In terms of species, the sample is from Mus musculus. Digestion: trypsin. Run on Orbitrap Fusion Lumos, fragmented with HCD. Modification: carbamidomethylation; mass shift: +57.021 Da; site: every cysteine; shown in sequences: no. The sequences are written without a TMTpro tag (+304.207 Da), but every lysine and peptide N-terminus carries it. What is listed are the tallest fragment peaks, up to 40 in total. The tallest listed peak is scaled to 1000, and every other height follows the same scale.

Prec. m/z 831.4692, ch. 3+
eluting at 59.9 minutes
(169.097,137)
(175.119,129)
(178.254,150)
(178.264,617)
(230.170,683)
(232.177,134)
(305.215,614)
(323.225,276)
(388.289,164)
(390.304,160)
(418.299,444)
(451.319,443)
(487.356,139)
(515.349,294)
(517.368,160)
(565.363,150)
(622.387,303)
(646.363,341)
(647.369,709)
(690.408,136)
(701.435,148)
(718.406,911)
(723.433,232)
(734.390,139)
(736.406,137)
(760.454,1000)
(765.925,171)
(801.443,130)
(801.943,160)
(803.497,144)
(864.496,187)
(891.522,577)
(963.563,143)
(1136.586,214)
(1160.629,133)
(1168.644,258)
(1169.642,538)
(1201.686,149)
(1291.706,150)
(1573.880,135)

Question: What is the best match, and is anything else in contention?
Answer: PIWYVGRDPAAAPATGNK
Conf.: very strong

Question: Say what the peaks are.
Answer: 305.215 intact tag | 891.522 y6 | 451.319 y1 | 646.363 b8++ | 622.387 y3 | 515.349 b2 | 723.433 y4 | 864.496 b4 | 765.925 b11++ | 801.943 b12++ isotope | 1291.706 b8 | 565.363 y2 | 1201.686 y10 | 701.435 b3 | 963.563 b5 | 487.356 a2 | 801.443 b12++

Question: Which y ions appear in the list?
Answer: y1, y2, y3, y4, y6 and y10.

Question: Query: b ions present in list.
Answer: b2, b3, b4, b5, b8, b11 and b12.

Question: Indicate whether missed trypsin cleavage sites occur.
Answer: Uncut after R7; total 1.